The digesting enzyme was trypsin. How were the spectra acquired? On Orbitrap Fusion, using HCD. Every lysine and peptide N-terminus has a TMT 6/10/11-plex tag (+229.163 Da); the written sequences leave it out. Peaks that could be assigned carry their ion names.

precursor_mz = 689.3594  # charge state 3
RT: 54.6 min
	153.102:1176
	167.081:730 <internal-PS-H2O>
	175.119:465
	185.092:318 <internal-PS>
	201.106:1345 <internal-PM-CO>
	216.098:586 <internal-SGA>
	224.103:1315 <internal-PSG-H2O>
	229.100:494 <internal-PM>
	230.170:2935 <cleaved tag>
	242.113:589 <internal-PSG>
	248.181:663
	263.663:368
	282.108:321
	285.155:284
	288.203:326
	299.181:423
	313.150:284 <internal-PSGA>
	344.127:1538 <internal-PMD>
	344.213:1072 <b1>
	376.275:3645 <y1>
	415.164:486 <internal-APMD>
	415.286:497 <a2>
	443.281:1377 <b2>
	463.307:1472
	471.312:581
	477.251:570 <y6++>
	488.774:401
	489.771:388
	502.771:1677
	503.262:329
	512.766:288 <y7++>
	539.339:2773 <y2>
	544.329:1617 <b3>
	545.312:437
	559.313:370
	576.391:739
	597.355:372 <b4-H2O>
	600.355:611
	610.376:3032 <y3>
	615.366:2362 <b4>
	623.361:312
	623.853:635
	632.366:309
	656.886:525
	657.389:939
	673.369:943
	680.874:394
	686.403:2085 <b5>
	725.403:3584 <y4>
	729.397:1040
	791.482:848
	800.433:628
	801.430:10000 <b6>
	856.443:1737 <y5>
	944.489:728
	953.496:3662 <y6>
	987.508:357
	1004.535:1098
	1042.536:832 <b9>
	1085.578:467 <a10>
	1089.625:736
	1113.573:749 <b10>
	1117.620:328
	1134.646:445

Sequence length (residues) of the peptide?
Residues: 16.

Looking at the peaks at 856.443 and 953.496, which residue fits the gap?
gap=97.053; residue=proline (P); residue mass=97.053

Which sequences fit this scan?
NVTAADPSGAPMDAYK - 99%

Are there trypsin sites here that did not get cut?
No, none.

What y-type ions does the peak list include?
y1, y2, y3, y4, y5, y6 and y7.

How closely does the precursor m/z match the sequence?
The mass error is +0.4 ppm, as the calculated m/z is 689.3591.